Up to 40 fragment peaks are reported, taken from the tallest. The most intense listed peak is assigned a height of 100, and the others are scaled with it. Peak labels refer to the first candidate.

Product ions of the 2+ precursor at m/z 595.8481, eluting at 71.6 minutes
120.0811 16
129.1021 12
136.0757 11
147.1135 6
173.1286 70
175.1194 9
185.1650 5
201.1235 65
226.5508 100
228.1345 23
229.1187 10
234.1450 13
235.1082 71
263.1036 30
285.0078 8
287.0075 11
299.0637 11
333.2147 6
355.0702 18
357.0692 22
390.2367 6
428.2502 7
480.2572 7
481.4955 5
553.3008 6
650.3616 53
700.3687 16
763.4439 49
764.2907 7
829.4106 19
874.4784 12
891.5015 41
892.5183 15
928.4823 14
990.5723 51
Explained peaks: 175.1194 y1 +R; 480.2572 y4 +SAF; 650.3616 y6 +GL; 763.4439 y7 +L; 891.5015 y8 +Q; 990.5723 y9 +V; 201.1235 b2 +TV; 428.2502 b4 +VQ; 874.4784 y8-NH3; 173.1286 a2; 228.1345 internal VQ; 120.0811 imm F
Proposed peptide: TVVQLGLSAFR (confidence 99%)
Molecular formula: C54H91N15O15; Calculated monoisotopic mass: 1189.6819 Da; Precursor mass error: -0.2 ppm
Probably mixed in: DFVEFYGVSK, charge 2, m/z 595.79; its peaks: 147.1135 y1; 234.1450 y2; 263.1036 b2; 333.2147 y3; 390.2367 y4; 553.3008 y5; 700.3687 y6; 829.4106 y7; 928.4823 y8

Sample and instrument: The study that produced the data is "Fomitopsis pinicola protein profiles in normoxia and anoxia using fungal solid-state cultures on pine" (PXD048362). Species of origin: Fomitopsis pinicola. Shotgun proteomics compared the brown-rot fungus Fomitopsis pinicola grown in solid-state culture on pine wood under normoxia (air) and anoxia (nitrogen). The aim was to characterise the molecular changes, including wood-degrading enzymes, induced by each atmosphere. Protease for the digest: trypsin. The instrument was Orbitrap Exploris 480.